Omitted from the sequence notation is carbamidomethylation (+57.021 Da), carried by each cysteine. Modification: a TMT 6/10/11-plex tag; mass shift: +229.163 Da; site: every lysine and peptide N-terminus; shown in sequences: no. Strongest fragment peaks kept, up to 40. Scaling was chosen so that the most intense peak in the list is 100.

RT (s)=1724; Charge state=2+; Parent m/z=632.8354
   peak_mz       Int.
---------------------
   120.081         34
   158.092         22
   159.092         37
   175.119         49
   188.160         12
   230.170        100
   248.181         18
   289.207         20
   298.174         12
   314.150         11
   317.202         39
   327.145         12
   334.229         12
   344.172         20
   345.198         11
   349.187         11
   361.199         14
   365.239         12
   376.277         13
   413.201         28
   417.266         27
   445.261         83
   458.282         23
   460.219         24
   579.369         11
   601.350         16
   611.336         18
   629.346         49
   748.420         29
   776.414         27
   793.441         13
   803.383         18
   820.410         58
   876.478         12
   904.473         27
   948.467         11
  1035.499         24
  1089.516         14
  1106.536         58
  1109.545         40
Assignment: SQPSFQWR
Confidence: 0.99
Modifications: only the fixed ones | Chemical formula: C55[13C]4H86N15[15N]O15 | Monoisotopic mass: 1263.6563 Da | Backbone bonds with an ion: 6 of 7 | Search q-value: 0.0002 | Protein match: Dual specificity calcium/calmodulin-dependent 3',5'-cyclic nucleotide phosphodiesterase 1B (Pde1b, Q01066) | Protein positions: 455-462 | Organism: Rattus norvegicus | Order not shown by the fragments: P3-S4
Fragment ions: intact tag = 230.170 | b2 = 445.261 | y6 = 820.410 | b4 = 629.346 | y1 = 175.119 | b1 = 317.202 | imm. W = 159.092 | imm. F = 120.081 | a5 = 748.420 | b6 = 904.473 | a2 = 417.266 | b5 = 776.414 | internal-QPSF = 460.219 | y1-17 = 158.092 | y2-17 = 344.172 | a1 = 289.207 | b4-18 = 611.336 | y6-17 = 803.383 | a4 = 601.350 | y2 = 361.199 | a6 = 876.478 | y7 = 948.467

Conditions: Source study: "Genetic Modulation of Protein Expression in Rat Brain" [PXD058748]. Organism: Rattus norvegicus. The sample: material: whole brain. For digestion, trypsin was used. The peptide ions were fragmented by HCD; the mass spectrometer was Orbitrap Fusion.